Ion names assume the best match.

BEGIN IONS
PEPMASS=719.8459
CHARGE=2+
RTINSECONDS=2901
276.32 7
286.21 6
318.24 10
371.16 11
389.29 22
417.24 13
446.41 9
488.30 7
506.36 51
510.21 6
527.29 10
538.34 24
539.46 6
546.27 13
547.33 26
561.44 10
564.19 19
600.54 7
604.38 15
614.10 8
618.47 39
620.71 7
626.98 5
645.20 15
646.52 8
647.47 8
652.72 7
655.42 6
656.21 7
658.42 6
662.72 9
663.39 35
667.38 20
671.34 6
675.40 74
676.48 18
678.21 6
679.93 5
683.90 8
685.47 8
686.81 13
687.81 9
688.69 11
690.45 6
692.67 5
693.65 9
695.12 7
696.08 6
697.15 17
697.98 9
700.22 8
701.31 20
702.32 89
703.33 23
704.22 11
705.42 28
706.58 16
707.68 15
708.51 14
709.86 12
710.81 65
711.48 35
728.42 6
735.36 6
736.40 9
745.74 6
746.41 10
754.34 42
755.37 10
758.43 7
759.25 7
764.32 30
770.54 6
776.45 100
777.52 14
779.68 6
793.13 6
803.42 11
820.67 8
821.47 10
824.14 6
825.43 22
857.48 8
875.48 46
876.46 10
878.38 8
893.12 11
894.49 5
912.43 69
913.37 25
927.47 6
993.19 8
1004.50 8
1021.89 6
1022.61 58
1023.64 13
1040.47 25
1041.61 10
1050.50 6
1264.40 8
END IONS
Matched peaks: 318.24 b3, 389.29 y3, 417.24 b4, 446.41 y4, 546.27 b5-H2O, 561.44 y5, 564.19 b5, 618.47 y6, 658.42 y7-NH3, 663.39 b6, 675.40 y7, 710.81 precursor-H2O 2+, 736.40 a7, 746.41 b7-H2O, 758.43 y8-H2O, 764.32 b7, 776.45 y8, 777.52 y8 iso1, 803.42 b8-H2O, 821.47 b8, 857.48 y9-H2O, 875.48 y9, 876.46 y9 iso1, 878.38 b9, 1004.50 y10-H2O, 1022.61 y10, 1023.64 y10 iso1, 1050.50 b11
Interpretation: SDDVFVTGGDGTLR [99%]
Formula: C60H95N17O24; Calculated monoisotopic mass: 1437.6736 Da; Matched intensity: 40%; Protein: Cilia- and flagella-associated protein 52 (CGI_10026256, K1RDT2); Precursor neutral mass: 1437.677 Da

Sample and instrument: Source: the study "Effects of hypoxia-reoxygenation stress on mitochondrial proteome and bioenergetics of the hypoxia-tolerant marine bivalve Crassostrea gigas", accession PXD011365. Material from Magallana gigas was analysed. Conditions of this sample: material: gill mitochondria. The digestion used trypsin. Fragmentation by CID. Fragment masses are of low resolution, good to about 0.5 m/z.